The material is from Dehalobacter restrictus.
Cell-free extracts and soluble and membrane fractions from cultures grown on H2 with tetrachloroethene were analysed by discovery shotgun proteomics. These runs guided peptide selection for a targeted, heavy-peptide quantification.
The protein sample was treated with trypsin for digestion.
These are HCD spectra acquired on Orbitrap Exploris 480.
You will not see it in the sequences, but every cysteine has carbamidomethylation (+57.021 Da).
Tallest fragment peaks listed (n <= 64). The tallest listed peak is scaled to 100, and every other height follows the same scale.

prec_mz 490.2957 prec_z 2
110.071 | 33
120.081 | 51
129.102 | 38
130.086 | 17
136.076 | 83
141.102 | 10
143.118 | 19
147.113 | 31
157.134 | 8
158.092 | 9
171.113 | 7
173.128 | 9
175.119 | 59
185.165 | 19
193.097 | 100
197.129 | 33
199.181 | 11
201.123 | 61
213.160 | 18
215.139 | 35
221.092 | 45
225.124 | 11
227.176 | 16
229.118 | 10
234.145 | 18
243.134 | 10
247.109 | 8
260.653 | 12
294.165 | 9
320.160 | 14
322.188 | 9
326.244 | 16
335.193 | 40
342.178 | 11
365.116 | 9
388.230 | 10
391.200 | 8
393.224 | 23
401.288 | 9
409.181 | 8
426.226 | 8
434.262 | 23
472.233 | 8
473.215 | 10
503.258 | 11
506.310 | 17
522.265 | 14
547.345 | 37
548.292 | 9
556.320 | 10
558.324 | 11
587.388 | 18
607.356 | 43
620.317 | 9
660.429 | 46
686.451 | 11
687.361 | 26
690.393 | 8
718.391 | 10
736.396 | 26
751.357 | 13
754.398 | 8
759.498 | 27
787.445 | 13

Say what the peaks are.
| m/z | ion |
|---|---|
| 147.11 | y1+ +K |
| 234.15 | y2+ +S |
| 335.19 | y3+ +T |
| 434.26 | y4+ +V |
| 547.35 | y5+ +L |
| 660.43 | y6+ +L |
| 759.50 | y7+ +V |
| 221.09 | b2+ +GY |
| 320.16 | b3+ +V |
| 129.10 | y1-H2O+ |
| 130.09 | y1-NH3+ |
| 193.10 | a2+ |
| 326.24 | int(VLL) |
| 136.08 | Imm-Y |

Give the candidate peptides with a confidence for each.
GYVLLVTSK 99%

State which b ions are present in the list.
b2 and b3.

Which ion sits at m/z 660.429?
Identity of m/z 660.429: y6+ - the last 6 residues (LLVTSK), charge 1+.

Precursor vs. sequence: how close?
From the calculated m/z, 490.2948, an error of +1.9 ppm follows.